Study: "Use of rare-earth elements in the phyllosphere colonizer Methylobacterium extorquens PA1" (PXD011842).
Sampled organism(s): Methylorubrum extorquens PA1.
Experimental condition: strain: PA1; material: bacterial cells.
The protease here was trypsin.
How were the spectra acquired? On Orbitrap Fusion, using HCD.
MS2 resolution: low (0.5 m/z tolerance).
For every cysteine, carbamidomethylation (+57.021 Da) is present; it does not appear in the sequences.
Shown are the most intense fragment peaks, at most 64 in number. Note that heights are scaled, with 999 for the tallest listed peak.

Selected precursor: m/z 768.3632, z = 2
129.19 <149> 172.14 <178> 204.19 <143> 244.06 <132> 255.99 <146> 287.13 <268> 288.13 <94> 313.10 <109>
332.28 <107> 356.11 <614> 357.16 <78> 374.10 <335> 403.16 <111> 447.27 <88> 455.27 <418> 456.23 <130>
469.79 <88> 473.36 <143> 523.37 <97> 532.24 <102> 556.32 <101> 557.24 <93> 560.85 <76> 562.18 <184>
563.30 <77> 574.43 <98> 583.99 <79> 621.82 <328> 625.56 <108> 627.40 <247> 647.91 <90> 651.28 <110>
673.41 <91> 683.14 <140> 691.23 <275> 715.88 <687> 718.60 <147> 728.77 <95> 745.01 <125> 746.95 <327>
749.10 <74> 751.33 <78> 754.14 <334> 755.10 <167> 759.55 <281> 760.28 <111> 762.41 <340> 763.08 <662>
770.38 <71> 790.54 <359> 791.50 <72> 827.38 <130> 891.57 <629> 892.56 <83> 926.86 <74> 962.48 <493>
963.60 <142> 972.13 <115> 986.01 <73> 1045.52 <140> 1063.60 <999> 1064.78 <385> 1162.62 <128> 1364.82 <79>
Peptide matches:
1. [+43.0058]-GADSVTATVEDDKGK (very likely, 85%)
2. none of these (long shot, 15%)
PTMs: carbamylation on the N-terminus
Calculated mass: 1534.7111 Da
Share of listed intensity explained: 63%
Bonds covered: 13 of 14
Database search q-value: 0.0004
Stretches of unproven order: G14-K15
Fragment matches:
129.19 <149>[y1-H2O+] 172.14 <178>[b2+] 204.19 <143>[y2+] 244.06 <132>[unknown] 255.99 <146>[unknown] 287.13 <268>[b3+] 288.13 <94>[unknown] 313.10 <109>[unknown]
332.28 <107>[y3+] 356.11 <614>[b4-H2O+] 357.16 <78>[b4-H2O+ iso1] 374.10 <335>[b4+] 403.16 <111>[unknown] 447.27 <88>[y4+] 455.27 <418>[b5-H2O+] 456.23 <130>[b5-H2O+ iso1]
469.79 <88>[unknown] 473.36 <143>[b5+] 523.37 <97>[unknown] 532.24 <102>[y10++] 556.32 <101>[b6-H2O+] 557.24 <93>[unknown] 560.85 <76>[unknown] 562.18 <184>[y5+]
563.30 <77>[y5+ iso1] 574.43 <98>[b6+] 583.99 <79>[unknown] 621.82 <328>[unknown] 625.56 <108>[y12++] 627.40 <247>[b7-H2O+] 647.91 <90>[unknown] 651.28 <110>[unknown]
673.41 <91>[y6-H2O+] 683.14 <140>[y13++] 691.23 <275>[y6+] 715.88 <687>[unknown] 718.60 <147>[y14++] 728.77 <95>[unknown] 745.01 <125>[unknown] 746.95 <327>[unknown]
749.10 <74>[unknown] 751.33 <78>[unknown] 754.14 <334>[unknown] 755.10 <167>[unknown] 759.55 <281>[prec-H2O++] 760.28 <111>[unknown] 762.41 <340>[unknown] 763.08 <662>[unknown]
770.38 <71>[unknown] 790.54 <359>[y7+] 791.50 <72>[y7+ iso1] 827.38 <130>[b9-H2O+] 891.57 <629>[y8+] 892.56 <83>[y8+ iso1] 926.86 <74>[unknown] 962.48 <493>[y9+]
963.60 <142>[y9+ iso1] 972.13 <115>[unknown] 986.01 <73>[unknown] 1045.52 <140>[y10-H2O+] 1063.60 <999>[y10+] 1064.78 <385>[y10+ iso1] 1162.62 <128>[y11+] 1364.82 <79>[y13+]